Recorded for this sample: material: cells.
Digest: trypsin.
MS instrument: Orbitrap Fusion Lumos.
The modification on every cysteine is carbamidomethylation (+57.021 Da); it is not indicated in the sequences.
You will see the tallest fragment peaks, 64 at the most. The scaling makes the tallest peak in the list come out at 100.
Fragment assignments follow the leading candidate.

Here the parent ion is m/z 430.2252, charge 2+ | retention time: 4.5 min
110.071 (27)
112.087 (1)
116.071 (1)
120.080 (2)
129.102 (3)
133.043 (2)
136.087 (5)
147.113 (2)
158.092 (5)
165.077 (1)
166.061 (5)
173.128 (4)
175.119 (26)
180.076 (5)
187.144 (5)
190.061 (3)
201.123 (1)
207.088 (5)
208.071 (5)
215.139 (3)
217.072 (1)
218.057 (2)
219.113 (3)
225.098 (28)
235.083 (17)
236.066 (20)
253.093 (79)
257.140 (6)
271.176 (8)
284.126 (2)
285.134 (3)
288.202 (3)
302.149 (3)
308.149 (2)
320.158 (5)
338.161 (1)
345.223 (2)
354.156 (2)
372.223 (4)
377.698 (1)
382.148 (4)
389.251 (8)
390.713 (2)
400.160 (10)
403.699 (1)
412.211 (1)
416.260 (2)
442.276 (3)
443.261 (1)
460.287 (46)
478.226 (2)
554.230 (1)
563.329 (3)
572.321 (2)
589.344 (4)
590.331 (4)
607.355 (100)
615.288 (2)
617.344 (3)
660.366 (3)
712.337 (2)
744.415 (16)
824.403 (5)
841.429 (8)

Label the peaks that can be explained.
- imm. H, 110.071
- imm. R-NH3, 112.087
- imm. F, 120.080
- y1-NH3, 158.092
- y1, 175.119
- int TI-CO, 187.144
- int TI, 215.139
- int FA, 219.113
- a2, 225.098
- b2-H2O, 235.083
- b2, 253.093
- int HF-CO, 257.140
- y2-NH3, 271.176
- int HF, 285.134
- y2, 288.202
- int FAT-H2O, 302.149
- int FAT, 320.158
- y3-NH3, 372.223
- b3-H2O, 382.148
- y3, 389.251
- b3, 400.160
- y4-H2O, 442.276
- y4-NH3, 443.261
- y4, 460.287
- b5-H2O, 554.230
- y5-H2O, 589.344
- y5-NH3, 590.331
- y5, 607.355
- y6, 744.415

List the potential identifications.
DHFATIR
Chance of being right: 99%

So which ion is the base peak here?
For m/z 607.355, the assignment is y5: the last 5 residues (FATIR), charge 1+.

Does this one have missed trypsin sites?
It has none.

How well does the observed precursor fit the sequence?
Computed m/z 430.2247, giving +1.2 ppm error.

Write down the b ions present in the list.
b2 and b3.